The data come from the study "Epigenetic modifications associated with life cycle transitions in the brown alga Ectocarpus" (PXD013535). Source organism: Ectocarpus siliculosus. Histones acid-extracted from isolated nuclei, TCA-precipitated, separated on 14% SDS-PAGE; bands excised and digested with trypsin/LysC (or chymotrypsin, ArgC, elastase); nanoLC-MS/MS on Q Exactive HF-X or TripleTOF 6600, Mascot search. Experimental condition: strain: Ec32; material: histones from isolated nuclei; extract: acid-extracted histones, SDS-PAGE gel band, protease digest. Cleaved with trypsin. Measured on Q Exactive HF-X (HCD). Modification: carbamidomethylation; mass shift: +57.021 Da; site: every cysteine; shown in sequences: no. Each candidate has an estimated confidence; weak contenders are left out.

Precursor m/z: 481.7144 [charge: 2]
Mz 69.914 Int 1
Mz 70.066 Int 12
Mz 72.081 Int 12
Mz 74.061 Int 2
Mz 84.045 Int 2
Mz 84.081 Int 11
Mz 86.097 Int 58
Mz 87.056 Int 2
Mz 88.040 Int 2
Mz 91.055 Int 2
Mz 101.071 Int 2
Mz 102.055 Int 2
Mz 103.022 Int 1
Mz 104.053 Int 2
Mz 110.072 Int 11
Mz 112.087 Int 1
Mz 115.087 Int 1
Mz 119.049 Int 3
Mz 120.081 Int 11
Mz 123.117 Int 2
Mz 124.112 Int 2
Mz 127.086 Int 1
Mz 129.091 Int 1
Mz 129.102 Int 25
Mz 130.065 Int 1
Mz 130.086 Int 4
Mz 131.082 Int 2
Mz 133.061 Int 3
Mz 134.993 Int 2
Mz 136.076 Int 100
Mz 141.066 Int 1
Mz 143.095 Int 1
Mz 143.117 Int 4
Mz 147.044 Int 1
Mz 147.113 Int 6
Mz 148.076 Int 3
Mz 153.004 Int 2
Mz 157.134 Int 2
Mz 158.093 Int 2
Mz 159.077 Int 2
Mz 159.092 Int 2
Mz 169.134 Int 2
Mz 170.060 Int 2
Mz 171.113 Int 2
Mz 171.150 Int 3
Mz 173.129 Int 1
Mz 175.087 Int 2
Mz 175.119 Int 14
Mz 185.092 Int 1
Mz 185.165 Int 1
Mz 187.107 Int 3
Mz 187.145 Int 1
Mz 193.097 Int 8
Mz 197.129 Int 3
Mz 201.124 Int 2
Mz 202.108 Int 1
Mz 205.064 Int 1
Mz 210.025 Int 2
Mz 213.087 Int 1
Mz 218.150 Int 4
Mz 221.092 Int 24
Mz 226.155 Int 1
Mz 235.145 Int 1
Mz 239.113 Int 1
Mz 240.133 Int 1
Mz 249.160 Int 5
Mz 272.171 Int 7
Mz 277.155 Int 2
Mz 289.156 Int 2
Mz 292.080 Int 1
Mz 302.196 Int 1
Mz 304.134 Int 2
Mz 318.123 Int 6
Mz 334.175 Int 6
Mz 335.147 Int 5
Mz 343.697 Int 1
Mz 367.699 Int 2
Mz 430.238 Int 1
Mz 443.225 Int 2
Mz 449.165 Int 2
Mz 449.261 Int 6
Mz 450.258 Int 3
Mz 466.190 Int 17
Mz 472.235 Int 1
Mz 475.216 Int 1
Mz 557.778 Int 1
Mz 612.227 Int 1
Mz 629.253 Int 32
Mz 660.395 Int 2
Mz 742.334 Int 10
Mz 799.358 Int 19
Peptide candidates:
1. YGLYMCR [0.99]
Modified residues: only the fixed ones; Calculated monoisotopic mass: 961.4150 Da; Explained intensity: 60%; Backbone bonds with an ion: 6 of 6; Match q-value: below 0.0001; Organism: Ectocarpus siliculosus; Neutral mass: 961.414 Da; Stretches of unproven order: none
Peak annotations: y1 175.12; y2 335.15; y3 466.19; y4 629.25; y5 742.33; y6 799.36; b2 221.09; b3 334.18; y1-NH3 158.09; y2-NH3 318.12; y3-NH3 449.17; y4-NH3 612.23; a2 193.10; int GL-CO 143.12; int GL 171.11; int LY-CO 249.16; int LY 277.16; int MC 292.08; immonium L/I 86.10; immonium M 104.05; immonium R-NH3 112.09; immonium Y 136.08